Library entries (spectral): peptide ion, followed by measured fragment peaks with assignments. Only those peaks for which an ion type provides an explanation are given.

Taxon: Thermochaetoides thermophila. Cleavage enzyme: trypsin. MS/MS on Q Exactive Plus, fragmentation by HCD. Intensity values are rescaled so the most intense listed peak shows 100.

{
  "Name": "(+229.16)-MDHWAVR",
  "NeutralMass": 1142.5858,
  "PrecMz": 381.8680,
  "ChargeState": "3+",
  "peak_list": [[110.071,61,"imm(H)"],[112.087,2,"imm(R-17)"],[143.117,9,"internal AV-28"],[158.092,8,"y1-17"],[159.091,63,"imm(W)"],[171.112,5,"internal AV"],[175.118,32,"y1"],[225.097,2,"internal DH-28"],[230.128,3,"internal WA-28"],[230.169,13,"tag ion"],[253.092,2,"internal DH"],[257.160,8,"y2-17"],[257.642,4,"y4-17^2"],[258.123,7,"internal WA"],[274.186,8,"y2"],[298.145,3,"b3-18^2"],[307.151,3,"b3^2"],[328.196,4,"y3-17"],[333.215,6,"a1"],[334.683,2,"y5^2"],[345.223,47,"y3"],[357.191,1,"internal WAV"],[361.209,12,"b1"],[400.192,2,"b4^2"],[476.236,100,"b2"],[514.275,4,"y4-17"],[531.302,40,"y4"],[585.300,14,"a3"],[595.285,7,"b3-18"],[613.295,19,"b3"],[668.361,2,"y5"],[783.387,2,"y6"]]
}
ID confidence: 99%

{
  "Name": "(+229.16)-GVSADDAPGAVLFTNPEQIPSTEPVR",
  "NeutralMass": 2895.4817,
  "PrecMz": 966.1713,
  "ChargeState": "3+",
  "peak_list": [[120.080,14,"imm(F)"],[155.081,16,"internal PG"],[175.118,9,"y1"],[226.118,31,"internal APG"],[227.102,6,"internal PE"],[230.170,17,"tag ion"],[325.185,11,"internal PGAV"],[355.159,27,"internal PEQ"],[371.238,20,"y3"],[386.260,6,"b2"],[438.271,6,"internal PGAVL"],[544.328,6,"b4"],[659.354,12,"b5"],[774.380,48,"b6"],[785.413,97,"y7"],[827.410,6,"b7-18"],[845.418,100,"b7"],[898.494,15,"y8"],[999.490,18,"b9"],[1026.555,21,"y9"],[1070.530,44,"b10"],[1169.597,32,"b11"],[1235.633,7,"y11-17"],[1252.651,49,"y11"],[1253.653,72,"y11 13C"],[1282.685,19,"b12"],[1283.687,20,"b12 13C"],[1366.701,14,"y12"],[1367.699,17,"y12 13C"],[1467.751,14,"y13"],[1468.749,18,"y13 13C"]]
}
ID confidence: 90%

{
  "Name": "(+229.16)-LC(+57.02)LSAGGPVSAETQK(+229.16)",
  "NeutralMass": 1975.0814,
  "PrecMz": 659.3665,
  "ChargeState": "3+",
  "peak_list": [[155.081,2,"internal GP"],[159.076,5,"internal SA"],[169.133,17,"internal PV-28"],[197.128,3,"internal PV"],[230.113,2,"internal TQ"],[230.170,12,"tag ion"],[266.149,11,"internal PVS-18"],[284.160,4,"internal PVS"],[288.118,2,"internal SAE"],[303.194,2,"y3^2"],[343.253,3,"b1"],[376.275,29,"y1"],[487.307,7,"y2-17"],[503.285,6,"b2"],[504.333,24,"y2"],[588.373,3,"a3"],[605.381,41,"y3"],[616.368,12,"b3"],[685.388,8,"b4-18"],[703.400,14,"b4"],[716.414,8,"y4-18"],[734.423,29,"y4"],[746.442,3,"a5"],[756.427,5,"b5-18"],[774.437,14,"b5"],[787.450,4,"y5-18"],[805.459,19,"y5"],[831.459,21,"b6"],[860.486,3,"a7"],[870.470,5,"b7-18"],[874.482,8,"y6-18"],[888.479,100,"b7"],[892.492,30,"y6"],[991.562,3,"y7"],[1056.606,6,"a9"],[1084.601,9,"b9"],[1171.631,4,"b10"]]
}
ID confidence: 99%

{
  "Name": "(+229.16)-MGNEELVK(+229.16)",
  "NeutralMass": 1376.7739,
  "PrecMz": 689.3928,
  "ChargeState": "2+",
  "peak_list": [[230.170,100,"tag ion"],[333.215,20,"a1"],[361.210,33,"b1"],[376.275,82,"y1"],[418.231,13,"b2"],[475.343,31,"y2"],[504.280,6,"a3"],[532.275,17,"b3"],[588.427,36,"y3"],[633.321,12,"a4"],[661.316,31,"b4"],[680.388,30,"p-18^2"],[680.882,61,"p-17^2"],[699.459,4,"y4-18"],[717.469,28,"y4"],[762.361,12,"a5"],[790.358,54,"b5"],[828.503,3,"y5-18"],[846.513,16,"y5"],[875.445,11,"a6"],[903.443,55,"b6"],[943.530,4,"y6-17"],[960.555,11,"y6"],[974.516,7,"a7"],[1002.511,63,"b7"],[1017.576,56,"y7"]]
}
ID confidence: 99%

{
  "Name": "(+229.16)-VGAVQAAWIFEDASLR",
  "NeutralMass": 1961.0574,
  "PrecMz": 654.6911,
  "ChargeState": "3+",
  "peak_list": [[120.081,9,"imm(F)"],[159.091,73,"imm(W)"],[175.119,11,"y1"],[228.134,2,"internal VQ"],[230.128,2,"internal AW-28"],[230.170,3,"tag ion"],[233.164,3,"internal IF-28"],[249.123,2,"internal FE-28"],[258.123,5,"internal AW"],[261.159,2,"internal IF"],[271.176,2,"y2-17"],[272.175,11,"internal WI-28"],[277.118,3,"internal FE"],[300.170,2,"internal WI"],[329.238,4,"b1"],[358.208,2,"y3-17"],[375.234,5,"y3"],[386.260,2,"b2"],[392.144,3,"internal FED"],[429.301,3,"a3"],[446.271,31,"y4"],[457.296,35,"b3"],[528.370,4,"a4"],[556.364,48,"b4"],[561.298,19,"y5"],[656.429,3,"a5"],[672.330,3,"y6-18"],[684.423,39,"b5"],[690.341,29,"y6"],[727.465,3,"a6"],[755.460,41,"b6"],[798.503,6,"a7"],[819.399,3,"y7-18"],[820.389,3,"y7-17"],[826.497,95,"b7"],[837.409,100,"y7"],[950.493,44,"y8"],[984.581,4,"a8"],[1012.577,14,"b8"],[1136.572,25,"y9"],[1207.609,6,"y10"],[1278.645,3,"y11"]]
}
ID confidence: 99%

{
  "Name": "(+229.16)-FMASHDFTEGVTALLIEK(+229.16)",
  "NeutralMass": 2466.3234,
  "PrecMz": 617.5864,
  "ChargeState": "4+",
  "peak_list": [[173.092,2,"internal TA"],[199.180,8,"internal LL-28"],[215.139,2,"internal IE-28"],[227.175,4,"internal LL"],[230.170,7,"tag ion"],[243.133,2,"internal IE"],[244.157,2,"y2-18^2"],[288.118,1,"internal TEG"],[309.704,4,"y3^2"],[376.275,42,"y1"],[459.720,12,"b6^2"],[487.307,7,"y2-18"],[505.317,100,"y2"],[533.254,10,"b7^2"],[574.773,11,"b8-18^2"],[579.314,1,"b3"],[583.778,12,"b8^2"],[600.393,1,"y3-18"],[601.339,4,"y14^3"],[639.294,8,"b9-18^2"],[648.299,22,"b9^2"],[666.347,3,"b4"],[667.805,10,"b10-18^2"],[676.810,77,"b10^2"],[717.340,3,"b11-18^2"],[726.344,34,"b11^2"],[731.486,26,"y4"],[767.863,93,"b12-18^2"],[776.868,23,"b12^2"],[803.382,32,"b13-18^2"],[812.386,20,"b13^2"],[844.569,3,"y5"],[868.929,5,"b14^2"],[918.433,5,"b6"],[1065.501,4,"b7"],[1166.554,1,"b8"]]
}
ID confidence: 99%